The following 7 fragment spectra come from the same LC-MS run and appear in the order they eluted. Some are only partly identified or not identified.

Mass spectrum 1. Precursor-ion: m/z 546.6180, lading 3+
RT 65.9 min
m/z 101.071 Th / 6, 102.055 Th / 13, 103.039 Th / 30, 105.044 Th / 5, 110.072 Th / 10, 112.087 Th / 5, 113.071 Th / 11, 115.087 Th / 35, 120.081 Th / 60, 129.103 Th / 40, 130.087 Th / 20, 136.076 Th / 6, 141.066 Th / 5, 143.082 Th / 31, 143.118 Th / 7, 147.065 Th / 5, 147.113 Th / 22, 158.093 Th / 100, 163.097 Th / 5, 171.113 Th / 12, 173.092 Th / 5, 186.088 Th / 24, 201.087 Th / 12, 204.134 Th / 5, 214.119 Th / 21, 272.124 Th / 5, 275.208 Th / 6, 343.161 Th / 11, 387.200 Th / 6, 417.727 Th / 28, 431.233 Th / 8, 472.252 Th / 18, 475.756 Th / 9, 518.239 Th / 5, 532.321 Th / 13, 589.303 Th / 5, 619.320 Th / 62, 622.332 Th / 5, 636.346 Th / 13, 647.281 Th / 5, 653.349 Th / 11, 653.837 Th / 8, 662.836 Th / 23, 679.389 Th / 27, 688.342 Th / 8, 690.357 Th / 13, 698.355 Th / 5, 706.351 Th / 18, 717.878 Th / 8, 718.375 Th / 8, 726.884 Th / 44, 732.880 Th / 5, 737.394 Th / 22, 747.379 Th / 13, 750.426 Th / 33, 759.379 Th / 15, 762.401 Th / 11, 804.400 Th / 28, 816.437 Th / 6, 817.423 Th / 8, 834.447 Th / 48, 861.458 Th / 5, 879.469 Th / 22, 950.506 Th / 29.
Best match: [+57.0215]-GAFSRLDPTGRFEK
Chance of being right: 85%
Explained intensity: 54%; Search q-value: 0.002
Peak assignments: 102.055 imm. E; 112.087 imm. R-NH3; 120.081 imm. F; 129.103 y_1-H2O; 130.087 y_1-NH3; 147.113 y_1; 158.093 a_2; 186.088 b_2; 417.727 y_7++; 472.252 internal SRLD; 619.320 y_5-NH3; 636.346 y_5; 653.349 y_11++; 688.342 internal PTGRFE; 717.878 y_12-H2O++; 718.375 y_12-NH3++; 726.884 y_12++; 737.394 y_6; 762.401 y_13++; 804.400 b_7; 816.437 y_7-H2O; 817.423 y_7-NH3; 834.447 y_7

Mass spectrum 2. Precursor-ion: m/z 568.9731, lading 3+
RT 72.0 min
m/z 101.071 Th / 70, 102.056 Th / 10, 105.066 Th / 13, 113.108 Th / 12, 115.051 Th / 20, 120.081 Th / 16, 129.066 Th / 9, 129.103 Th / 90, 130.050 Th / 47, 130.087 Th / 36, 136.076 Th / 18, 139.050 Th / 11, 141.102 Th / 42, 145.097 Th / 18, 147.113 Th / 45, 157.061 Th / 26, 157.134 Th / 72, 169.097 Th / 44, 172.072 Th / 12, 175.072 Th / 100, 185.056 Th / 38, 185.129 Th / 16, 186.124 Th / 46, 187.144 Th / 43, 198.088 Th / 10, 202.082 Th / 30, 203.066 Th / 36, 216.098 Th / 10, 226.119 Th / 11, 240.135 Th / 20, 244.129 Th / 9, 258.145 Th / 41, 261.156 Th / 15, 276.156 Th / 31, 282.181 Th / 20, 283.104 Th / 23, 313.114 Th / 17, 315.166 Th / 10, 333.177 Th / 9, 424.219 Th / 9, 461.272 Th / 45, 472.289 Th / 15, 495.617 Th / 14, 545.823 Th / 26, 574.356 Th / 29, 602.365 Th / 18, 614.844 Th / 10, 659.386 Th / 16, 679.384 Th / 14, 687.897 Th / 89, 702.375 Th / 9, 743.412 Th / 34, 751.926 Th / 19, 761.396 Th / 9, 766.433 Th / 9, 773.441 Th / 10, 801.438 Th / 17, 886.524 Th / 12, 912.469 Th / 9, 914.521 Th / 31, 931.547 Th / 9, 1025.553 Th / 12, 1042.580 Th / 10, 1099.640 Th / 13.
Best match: DSQGNLFRNVLK[+57.0215]EK
Chance of being right: 70%
Peak assignments: 101.071 imm. Q; 102.056 imm. E; 120.081 imm. F; 129.103 y_1-H2O; 130.087 y_1-NH3; 147.113 y_1; 172.072 internal GN; 175.072 a_2; 185.056 b_2-H2O; 198.088 internal SQ-H2O; 203.066 b_2; 216.098 internal SQ; 258.145 y_2-H2O; 276.156 y_2; 313.114 b_3-H2O; 315.166 internal K[+57.0215]E; 461.272 y_3; 472.289 y_7++; 545.823 y_8++; 574.356 y_4; 602.365 y_9++; 659.386 y_10++; 679.384 y_11-NH3++; 687.897 y_11++; 743.412 y_12-NH3++; 751.926 y_12++

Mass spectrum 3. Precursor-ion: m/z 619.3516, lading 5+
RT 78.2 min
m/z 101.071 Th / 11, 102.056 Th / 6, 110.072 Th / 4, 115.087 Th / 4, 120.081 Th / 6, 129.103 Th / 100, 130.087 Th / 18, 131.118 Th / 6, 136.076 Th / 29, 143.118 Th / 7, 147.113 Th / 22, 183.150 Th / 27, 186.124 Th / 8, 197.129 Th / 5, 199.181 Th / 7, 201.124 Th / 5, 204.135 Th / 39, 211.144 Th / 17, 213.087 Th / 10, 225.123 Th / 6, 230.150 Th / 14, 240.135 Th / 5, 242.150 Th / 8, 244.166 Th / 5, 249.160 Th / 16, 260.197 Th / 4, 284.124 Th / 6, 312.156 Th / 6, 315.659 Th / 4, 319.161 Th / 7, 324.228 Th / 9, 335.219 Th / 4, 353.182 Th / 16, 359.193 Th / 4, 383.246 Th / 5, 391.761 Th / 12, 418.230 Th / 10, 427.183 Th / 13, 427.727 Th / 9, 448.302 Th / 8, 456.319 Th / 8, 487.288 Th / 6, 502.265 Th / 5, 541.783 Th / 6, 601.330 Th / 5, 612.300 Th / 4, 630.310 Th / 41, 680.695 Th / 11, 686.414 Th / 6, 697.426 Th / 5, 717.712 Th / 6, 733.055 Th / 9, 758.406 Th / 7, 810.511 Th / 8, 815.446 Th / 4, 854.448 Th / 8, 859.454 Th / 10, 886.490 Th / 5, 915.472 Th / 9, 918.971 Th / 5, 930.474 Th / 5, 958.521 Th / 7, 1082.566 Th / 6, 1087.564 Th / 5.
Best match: KTEKPLILQPLGSRTQNVEVTKPDVDGK isolated at M+2
Chance of being right: 98%
Explained intensity: 56%; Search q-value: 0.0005
Peak assignments: 101.071 imm. Q; 102.056 imm. E; 129.103 y_1-H2O; 130.087 y_1-NH3; 147.113 y_1; 186.124 y_2-H2O; 204.135 y_2; 230.150 b_2; 312.156 internal PDV; 315.659 y_6++; 319.161 y_3; 324.228 internal PLI; 359.193 b_3; 418.230 y_4; 427.183 internal PDVD; 487.288 b_4; 612.300 y_6-H2O; 630.310 y_6; 680.695 y_19+++; 697.426 b_6; 758.406 y_7; 810.511 b_7; 859.454 y_8; 915.472 y_17++; 958.521 y_9; 1087.564 y_10

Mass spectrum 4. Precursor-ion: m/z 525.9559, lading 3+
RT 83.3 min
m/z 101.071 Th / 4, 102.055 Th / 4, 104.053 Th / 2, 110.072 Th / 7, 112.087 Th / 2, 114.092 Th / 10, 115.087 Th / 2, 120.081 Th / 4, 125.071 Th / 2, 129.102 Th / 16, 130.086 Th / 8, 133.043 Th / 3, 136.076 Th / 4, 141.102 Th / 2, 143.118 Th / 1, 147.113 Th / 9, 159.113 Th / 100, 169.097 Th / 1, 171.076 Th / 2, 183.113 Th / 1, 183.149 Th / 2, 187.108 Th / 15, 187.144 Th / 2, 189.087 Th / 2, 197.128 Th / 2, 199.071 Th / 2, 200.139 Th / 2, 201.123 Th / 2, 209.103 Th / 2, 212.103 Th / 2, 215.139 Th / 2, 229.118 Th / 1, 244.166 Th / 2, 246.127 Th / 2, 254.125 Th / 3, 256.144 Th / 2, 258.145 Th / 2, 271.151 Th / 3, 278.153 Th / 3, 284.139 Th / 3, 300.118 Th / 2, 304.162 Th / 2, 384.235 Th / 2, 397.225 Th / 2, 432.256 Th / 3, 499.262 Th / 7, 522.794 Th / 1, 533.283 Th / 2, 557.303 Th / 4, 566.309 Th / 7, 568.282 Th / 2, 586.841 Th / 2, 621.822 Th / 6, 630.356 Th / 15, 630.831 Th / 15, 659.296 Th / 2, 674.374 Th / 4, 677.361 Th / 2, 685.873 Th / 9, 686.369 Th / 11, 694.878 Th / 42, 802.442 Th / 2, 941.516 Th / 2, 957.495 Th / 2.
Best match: SVESTLRQLEREK isolated at M+1
Chance of being right: 99%
Explained intensity: 67%; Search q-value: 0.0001
Peak assignments: 101.071 imm. Q; 102.055 imm. E; 112.087 imm. R-NH3; 129.102 y_1-H2O; 130.086 y_1-NH3; 147.113 y_1; 159.113 a_2; 169.097 b_2-H2O; 171.076 internal ST-H2O; 187.108 b_2; 187.144 internal TL-CO; 189.087 internal ST; 197.128 internal TL-H2O; 201.123 internal VE-CO; 215.139 internal TL; 229.118 internal VE; 258.145 y_2-H2O; 432.256 y_3; 586.841 y_9++; 630.356 y_10++; 685.873 y_11-H2O++; 686.369 y_11-NH3++; 694.878 y_11++; 802.442 y_6; 941.516 y_7-NH3

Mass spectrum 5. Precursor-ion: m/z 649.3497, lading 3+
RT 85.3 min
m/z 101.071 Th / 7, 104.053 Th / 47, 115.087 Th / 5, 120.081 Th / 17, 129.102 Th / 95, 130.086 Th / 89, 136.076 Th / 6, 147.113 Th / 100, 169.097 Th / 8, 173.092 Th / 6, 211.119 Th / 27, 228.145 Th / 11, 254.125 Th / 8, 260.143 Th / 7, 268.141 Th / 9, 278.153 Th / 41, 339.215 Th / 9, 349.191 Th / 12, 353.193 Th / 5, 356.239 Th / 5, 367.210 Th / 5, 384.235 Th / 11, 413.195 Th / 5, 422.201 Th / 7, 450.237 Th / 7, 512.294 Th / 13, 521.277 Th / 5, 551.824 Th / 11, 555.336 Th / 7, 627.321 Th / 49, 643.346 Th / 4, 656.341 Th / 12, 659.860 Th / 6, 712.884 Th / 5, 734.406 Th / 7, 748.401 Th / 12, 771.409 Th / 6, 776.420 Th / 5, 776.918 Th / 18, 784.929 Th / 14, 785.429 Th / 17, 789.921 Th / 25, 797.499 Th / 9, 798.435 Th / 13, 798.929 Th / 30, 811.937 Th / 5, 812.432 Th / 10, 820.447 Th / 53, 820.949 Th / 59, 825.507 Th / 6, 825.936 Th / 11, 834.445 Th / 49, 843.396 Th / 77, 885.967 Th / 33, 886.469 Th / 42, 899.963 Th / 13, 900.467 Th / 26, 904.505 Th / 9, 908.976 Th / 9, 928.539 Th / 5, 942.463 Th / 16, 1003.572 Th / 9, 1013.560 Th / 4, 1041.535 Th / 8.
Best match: ARGVQDTDVVNRLATAMK isolated at M+1
Chance of being right: 99%
Explained intensity: 70%; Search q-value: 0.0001
Peak assignments: 101.071 imm. Q; 104.053 imm. M; 129.102 y_1-H2O; 130.086 y_1-NH3; 147.113 y_1; 173.092 internal AT; 211.119 b_2-NH3; 228.145 b_2; 260.143 y_2-H2O; 268.141 b_3-NH3; 278.153 y_2; 349.191 y_3; 356.239 a_4; 367.210 b_4-NH3; 384.235 b_4; 413.195 b_8-H2O++; 422.201 b_8++; 450.237 y_4; 512.294 b_5; 521.277 y_5; 551.824 y_10++; 627.321 b_6; 656.341 b_12++; 659.860 y_12++; 712.884 b_13++; 748.401 b_14++; 789.921 b_15-H2O++; 798.929 b_15++; 825.936 b_16-NH3++; 834.445 b_16++; 843.396 b_8; 899.963 b_17++; 900.467 b_17++ isotope; 904.505 y_8; 942.463 b_9; 1003.572 y_9; 1041.535 b_10

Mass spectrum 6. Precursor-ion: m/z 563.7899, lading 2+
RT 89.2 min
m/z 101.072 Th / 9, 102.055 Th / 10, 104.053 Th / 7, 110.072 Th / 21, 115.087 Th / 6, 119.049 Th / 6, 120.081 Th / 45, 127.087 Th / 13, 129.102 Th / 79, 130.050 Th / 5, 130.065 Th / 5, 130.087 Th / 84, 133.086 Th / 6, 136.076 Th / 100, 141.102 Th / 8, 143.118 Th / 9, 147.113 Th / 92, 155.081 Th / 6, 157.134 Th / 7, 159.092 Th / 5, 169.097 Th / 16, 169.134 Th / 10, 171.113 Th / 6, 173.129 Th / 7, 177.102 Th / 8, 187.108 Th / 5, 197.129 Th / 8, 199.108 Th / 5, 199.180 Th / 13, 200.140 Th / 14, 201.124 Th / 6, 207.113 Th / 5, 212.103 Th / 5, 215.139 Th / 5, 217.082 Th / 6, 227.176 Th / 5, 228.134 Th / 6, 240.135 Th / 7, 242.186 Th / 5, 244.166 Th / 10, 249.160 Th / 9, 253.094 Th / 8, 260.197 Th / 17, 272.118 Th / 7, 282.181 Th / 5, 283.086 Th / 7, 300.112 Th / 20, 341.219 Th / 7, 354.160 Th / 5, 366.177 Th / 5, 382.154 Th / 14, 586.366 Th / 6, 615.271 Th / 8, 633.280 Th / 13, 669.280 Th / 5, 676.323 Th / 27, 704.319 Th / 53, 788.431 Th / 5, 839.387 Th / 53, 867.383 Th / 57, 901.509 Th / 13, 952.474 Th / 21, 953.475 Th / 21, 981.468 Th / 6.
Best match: C[+39.9949]RVFSAYIK
Chance of being right: 75%
Peak assignments: 120.081 imm. F; 129.102 y_1-H2O; 130.087 y_1-NH3; 136.076 imm. Y; 147.113 y_1; 242.186 y_2-H2O; 260.197 y_2; 272.118 a_2; 283.086 b_2-NH3; 300.112 b_2; 382.154 b_3-NH3; 615.271 b_5-H2O; 633.280 b_5; 676.323 a_6; 704.319 b_6; 839.387 a_7; 867.383 b_7

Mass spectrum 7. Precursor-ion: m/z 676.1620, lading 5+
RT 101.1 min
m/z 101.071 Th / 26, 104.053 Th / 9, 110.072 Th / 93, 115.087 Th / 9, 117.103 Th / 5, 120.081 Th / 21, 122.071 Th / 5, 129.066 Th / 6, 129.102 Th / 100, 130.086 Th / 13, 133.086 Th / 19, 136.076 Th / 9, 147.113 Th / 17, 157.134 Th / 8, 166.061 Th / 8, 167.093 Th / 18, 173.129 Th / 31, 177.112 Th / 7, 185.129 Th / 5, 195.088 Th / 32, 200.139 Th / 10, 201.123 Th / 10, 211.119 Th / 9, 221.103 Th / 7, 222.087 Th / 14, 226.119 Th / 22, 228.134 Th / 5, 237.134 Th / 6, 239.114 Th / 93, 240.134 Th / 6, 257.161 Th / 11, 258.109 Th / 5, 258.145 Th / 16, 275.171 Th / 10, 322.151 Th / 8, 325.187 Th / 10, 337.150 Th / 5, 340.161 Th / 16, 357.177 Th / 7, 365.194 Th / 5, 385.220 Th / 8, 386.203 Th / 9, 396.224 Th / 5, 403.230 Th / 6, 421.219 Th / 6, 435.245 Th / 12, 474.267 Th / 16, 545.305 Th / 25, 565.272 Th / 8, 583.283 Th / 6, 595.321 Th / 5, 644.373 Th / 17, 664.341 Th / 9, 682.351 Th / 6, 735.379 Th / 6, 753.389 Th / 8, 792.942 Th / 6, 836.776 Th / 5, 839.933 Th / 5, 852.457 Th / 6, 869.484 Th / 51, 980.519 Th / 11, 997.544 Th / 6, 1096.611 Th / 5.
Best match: THTVGSVAKVEQVKFDALTMHVQPQVAAQQK isolated at M+1
Chance of being right: 85%
Explained intensity: 84%; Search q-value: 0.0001
Peak assignments: 101.071 imm. Q; 104.053 imm. M; 110.072 imm. H; 120.081 imm. F; 129.102 y_1-H2O; 130.086 y_1-NH3; 147.113 y_1; 157.134 internal AL-CO; 173.129 internal TV-CO; 185.129 internal AL; 200.139 internal AK; 201.123 internal TV; 211.119 a_2; 221.103 b_2-H2O; 226.119 internal QP; 228.134 internal QV; 237.134 internal HV; 239.114 b_2; 257.161 y_2-H2O; 258.109 internal EQ; 258.145 y_2-NH3; 275.171 y_2; 322.151 b_3-H2O; 325.187 internal VQP; 340.161 b_3; 357.177 internal VEQ; 365.194 internal HVQ; 385.220 y_3-H2O; 386.203 y_3-NH3; 396.224 internal PQVA; 403.230 y_3; 421.219 b_4-H2O; 435.245 y_8++; 474.267 y_4; 545.305 y_5; 565.272 b_6-H2O; 583.283 b_6; 595.321 internal PQVAAQ; 644.373 y_6; 664.341 b_7-H2O; 682.351 b_7; 735.379 b_8-H2O; 753.389 b_8; 852.457 y_8-NH3; 869.484 y_8; 980.519 y_9-NH3; 997.544 y_9; 1096.611 y_10

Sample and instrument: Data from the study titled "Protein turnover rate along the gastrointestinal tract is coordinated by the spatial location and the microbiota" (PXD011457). Taxon: Mus musculus. Recorded for this sample: fraction: SAX fraction pH 11. Enzymatic digestion was performed using trypsin. Peptides were fragmented with HCD.